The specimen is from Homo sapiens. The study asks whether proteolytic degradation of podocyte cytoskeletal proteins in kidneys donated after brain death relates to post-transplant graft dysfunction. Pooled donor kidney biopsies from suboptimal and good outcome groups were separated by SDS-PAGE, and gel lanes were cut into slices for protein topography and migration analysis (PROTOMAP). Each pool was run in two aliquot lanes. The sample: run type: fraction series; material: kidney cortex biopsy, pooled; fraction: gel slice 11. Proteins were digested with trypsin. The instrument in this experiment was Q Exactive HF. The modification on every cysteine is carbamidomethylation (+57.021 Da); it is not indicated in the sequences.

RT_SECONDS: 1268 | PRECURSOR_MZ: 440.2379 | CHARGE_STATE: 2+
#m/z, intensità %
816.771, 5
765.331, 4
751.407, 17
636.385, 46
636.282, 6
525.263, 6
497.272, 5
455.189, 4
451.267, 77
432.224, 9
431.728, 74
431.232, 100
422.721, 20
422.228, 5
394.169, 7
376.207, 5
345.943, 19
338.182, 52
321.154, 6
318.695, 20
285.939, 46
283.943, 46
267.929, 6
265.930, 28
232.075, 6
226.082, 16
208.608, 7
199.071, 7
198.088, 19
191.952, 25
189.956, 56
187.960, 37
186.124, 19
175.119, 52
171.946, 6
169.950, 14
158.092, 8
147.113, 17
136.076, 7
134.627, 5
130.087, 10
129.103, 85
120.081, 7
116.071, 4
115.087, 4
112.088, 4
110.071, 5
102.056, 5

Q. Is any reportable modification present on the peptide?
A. The answer is no.

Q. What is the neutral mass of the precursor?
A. It comes to 878.461 Da, via (m/z − 1.00728) × 2.

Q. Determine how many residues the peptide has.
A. The peptide has 7 residues.

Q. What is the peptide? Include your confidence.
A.
  QDGKIYR	95%

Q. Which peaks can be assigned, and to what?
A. 175.12 (y1 +R), 338.18 (y2 +Y), 451.27 (y3 +I), 636.39 (y5 +GK), 318.70 (y5^2+), 751.41 (y6 +D), 376.21 (y6^2+), 158.09 (y1-NH3), 321.15 (y2-NH3), 226.08 (b2-H2O), 525.26 (b5-NH3), 431.23 (precursor-H2O^2+), 431.73 (precursor-NH3^2+), 186.12 (int GK), 112.09 (Imm-R-NH3), 136.08 (Imm-Y)

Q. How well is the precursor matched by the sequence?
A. From the calculated m/z, 440.2378, an error of +0.3 ppm follows.

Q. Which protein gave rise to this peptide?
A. Nuclear protein localization protein 4 homolog (NPLOC4, Q8TAT6), residues 117 to 123.